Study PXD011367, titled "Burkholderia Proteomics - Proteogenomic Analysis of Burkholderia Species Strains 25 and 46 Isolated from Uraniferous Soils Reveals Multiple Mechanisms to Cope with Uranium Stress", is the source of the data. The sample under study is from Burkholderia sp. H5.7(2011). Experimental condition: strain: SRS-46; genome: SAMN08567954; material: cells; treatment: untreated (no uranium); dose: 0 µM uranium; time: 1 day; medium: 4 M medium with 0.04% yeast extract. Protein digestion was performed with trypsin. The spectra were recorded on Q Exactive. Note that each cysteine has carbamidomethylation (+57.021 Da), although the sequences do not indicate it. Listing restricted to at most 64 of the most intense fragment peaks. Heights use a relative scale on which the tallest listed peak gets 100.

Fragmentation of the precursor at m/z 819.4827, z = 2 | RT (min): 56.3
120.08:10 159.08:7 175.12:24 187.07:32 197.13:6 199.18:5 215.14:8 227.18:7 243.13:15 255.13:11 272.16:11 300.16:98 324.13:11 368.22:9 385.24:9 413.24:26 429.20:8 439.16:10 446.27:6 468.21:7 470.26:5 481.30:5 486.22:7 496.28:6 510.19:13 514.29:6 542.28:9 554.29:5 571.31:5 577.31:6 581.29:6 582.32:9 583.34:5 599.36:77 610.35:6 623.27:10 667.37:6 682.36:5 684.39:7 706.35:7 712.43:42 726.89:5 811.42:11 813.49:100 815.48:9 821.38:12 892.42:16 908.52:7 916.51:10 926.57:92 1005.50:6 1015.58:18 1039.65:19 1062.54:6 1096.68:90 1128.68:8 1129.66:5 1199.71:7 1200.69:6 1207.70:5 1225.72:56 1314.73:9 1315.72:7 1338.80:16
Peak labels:
| m/z | ion |
|---|---|
| 175.12 | y1 +R |
| 712.43 | y6 |
| 813.49 | y7 +T |
| 926.57 | y8 +L |
| 1039.65 | y9 +L |
| 1096.68 | y10 +G |
| 1225.72 | y11 +E |
| 1338.80 | y12 +L |
| 187.07 | b2 +DA |
| 300.16 | b3 +L |
| 413.24 | b4 +L |
| 542.28 | b5 +E |
| 582.32 | y5-17 |
| 581.29 | b6-18 |
| 908.52 | b9-18 |
| 159.08 | a2 |
| 272.16 | a3 |
| 385.24 | a4 |
| 514.29 | a5 |
| 197.13 | internal PV |
| 199.18 | internal LL-28 |
| 215.14 | internal LT |
| 227.18 | internal LL |
| 243.13 | internal LE |
Top hit: DALLEGLLTIPVVER
ID confidence: 0.99
Mods: none | Calculated mass: 1636.9400 Da | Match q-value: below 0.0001